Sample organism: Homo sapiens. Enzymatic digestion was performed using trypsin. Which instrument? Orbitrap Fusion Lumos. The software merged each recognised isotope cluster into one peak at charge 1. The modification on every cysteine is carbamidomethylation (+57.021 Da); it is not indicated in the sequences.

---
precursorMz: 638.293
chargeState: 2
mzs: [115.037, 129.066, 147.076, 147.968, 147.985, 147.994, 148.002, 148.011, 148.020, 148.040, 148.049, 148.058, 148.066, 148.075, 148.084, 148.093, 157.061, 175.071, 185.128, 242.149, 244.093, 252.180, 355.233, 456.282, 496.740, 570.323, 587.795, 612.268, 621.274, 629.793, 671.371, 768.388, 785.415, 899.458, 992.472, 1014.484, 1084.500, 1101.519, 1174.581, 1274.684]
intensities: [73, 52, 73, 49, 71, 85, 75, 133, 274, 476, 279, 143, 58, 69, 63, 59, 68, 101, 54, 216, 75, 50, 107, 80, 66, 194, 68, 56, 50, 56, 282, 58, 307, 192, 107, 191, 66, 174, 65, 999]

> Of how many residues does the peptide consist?
A total of 12 residues.

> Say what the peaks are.
185.128: y1+ +R(+10); 242.149: y2+ +G; 355.233: y3+ +L; 456.282: y4+ +T; 570.323: y5+ +N; 671.371: y6+ +T; 785.415: y7+ +N; 899.458: y8+ +N; 1014.484: y9+ +D; 1101.519: y10+ +S; 175.071: b2+ +SS; 768.388: y7-NH3+; 1084.500: y10-NH3+; 157.061: b2-H2O+; 244.093: b3-H2O+; 147.076: a2+

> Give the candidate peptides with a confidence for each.
SSSDNNTNTLGR(+10)
Probability: 0.99
Runners-up: none in contention